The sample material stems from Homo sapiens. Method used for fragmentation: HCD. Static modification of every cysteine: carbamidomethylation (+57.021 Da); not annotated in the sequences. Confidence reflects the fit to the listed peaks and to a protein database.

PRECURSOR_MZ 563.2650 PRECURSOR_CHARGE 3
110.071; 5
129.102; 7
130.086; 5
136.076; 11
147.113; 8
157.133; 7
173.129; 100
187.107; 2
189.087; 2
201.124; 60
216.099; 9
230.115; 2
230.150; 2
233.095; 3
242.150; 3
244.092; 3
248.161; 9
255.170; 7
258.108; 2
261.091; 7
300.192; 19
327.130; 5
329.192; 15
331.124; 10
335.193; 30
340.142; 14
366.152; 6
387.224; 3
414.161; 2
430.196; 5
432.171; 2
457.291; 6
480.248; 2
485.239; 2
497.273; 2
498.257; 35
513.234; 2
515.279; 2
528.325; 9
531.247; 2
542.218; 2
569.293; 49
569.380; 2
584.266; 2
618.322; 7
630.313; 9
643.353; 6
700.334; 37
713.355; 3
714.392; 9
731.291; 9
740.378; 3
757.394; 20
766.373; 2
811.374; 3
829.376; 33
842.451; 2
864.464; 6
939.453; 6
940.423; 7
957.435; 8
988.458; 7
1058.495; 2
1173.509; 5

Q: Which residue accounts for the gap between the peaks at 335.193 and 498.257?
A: They sit 163.064 apart, and that matches tyrosine (Y) (residue mass 163.063).

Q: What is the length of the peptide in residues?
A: A total of 15 residues.

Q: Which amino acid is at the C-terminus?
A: It is lysine (K).

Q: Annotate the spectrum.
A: 147.11 -> y1 | 248.16 -> y2 | 335.19 -> y3 | 498.26 -> y4 | 569.29 -> y5 | 700.33 -> y6 | 829.38 -> y7 | 957.44 -> y8 | 1173.51 -> y10 | 201.12 -> b2 | 300.19 -> b3 | 387.22 -> b4 | 515.28 -> b5 | 630.31 -> b6 | 988.46 -> b9 | 129.10 -> y1-H2O | 130.09 -> y1-NH3 | 230.15 -> y2-H2O | 480.25 -> y4-H2O | 811.37 -> y7-H2O | 497.27 -> b5-H2O | 173.13 -> a2 | 187.11 -> internal-VS | 189.09 -> internal-ST | 216.10 -> internal-SQ | 230.12 -> internal-TQ | 233.10 -> internal-EM-CO | 244.09 -> internal-QD | 258.11 -> internal-QE | 261.09 -> internal-EM | 331.12 -> internal-SQD | 366.15 -> internal-MAY | 430.20 -> internal-VSQD | 432.17 -> internal-SQDT | 136.08 -> immonium Y

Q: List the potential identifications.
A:
1) SLVSQDTQEMAYSTK (0.99)

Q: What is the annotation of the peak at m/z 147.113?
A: Ion y1 is the peak at m/z 147.113: the last residue (K), charge 1+.

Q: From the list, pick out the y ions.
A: y1, y2, y3, y4, y5, y6, y7, y8 and y10.

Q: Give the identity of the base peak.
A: The identity of the m/z 173.129 peak is a2: the first 2 residues (SL), charge 1+, minus CO.

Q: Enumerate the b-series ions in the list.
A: b2, b3, b4, b5, b6 and b9.